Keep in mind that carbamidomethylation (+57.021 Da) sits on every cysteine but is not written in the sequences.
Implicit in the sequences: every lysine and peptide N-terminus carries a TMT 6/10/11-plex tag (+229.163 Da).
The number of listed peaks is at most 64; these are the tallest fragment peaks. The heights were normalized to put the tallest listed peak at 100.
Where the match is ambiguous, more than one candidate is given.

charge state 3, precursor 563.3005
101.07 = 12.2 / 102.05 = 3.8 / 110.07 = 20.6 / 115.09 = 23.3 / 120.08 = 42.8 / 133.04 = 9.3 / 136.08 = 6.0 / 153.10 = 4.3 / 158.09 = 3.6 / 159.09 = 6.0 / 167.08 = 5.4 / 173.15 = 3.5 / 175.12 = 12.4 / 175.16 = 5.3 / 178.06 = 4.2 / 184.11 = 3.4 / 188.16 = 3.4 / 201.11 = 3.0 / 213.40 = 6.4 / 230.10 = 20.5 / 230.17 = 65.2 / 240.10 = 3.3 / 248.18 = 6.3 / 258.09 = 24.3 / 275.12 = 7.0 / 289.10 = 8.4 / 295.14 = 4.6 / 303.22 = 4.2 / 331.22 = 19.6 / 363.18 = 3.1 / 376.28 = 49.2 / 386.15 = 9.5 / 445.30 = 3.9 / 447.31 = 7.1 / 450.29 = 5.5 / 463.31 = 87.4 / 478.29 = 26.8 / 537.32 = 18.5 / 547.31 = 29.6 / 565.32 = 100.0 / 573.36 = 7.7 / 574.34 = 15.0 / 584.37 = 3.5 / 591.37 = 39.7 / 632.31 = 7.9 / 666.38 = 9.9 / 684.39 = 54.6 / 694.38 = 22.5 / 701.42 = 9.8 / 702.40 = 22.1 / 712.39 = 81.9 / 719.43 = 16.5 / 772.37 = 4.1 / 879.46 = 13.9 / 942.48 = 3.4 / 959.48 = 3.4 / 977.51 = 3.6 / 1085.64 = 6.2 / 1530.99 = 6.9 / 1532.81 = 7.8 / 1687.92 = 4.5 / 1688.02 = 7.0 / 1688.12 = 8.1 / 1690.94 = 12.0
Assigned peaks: Q immonium at 101.07; F immonium at 120.08; C(cam) immonium at 133.04; internal-PC-CO at 230.10; cleaved tag at 230.17; internal-PC at 258.09; internal-CQ at 289.10; a1 at 303.22; b1 at 331.22; y1 at 376.28; internal-PCQ at 386.15; y2-H2O at 445.30; a2 at 450.29; y2 at 463.31; b2 at 478.29; a3 at 537.32; b3-H2O at 547.31; b3 at 565.32; y3-H2O at 573.36; y3-NH3 at 574.34; y3 at 591.37; a4 at 684.39; b4-H2O at 694.38; y4-H2O at 701.42; y4-NH3 at 702.40; b4 at 712.39; y4 at 719.43; y5 at 879.46; y6-NH3 at 959.48
Peptide call: TFSFPCQQSK
Estimated probability: 0.99
Close rivals: none found
Modifications: only the fixed ones | Elemental formula: C70[13C]8H120N16[15N]2O21S | Theoretical neutral mass: 1686.8805 Da | Precursor mass error: -0.5 ppm | Cleavages seen: 9 of 9 | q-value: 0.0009 | Source protein: Hexokinase-1 (HK1, P19367) | Position in protein: 153-162 | Observed mass: 1686.880 Da

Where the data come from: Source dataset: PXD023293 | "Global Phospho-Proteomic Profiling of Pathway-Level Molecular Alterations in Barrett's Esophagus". In terms of species, the sample is from Homo sapiens. Sample details: material: esophageal biopsy; multiplexed: Barrett's esophagus, paired adjacent normal and non-Barrett's control biopsies. The protease here was trypsin. For these measurements the instrument was Q Exactive HF-X. Multiply charged fragments may be listed at their singly charged m/z, since the data were charge-deconvoluted.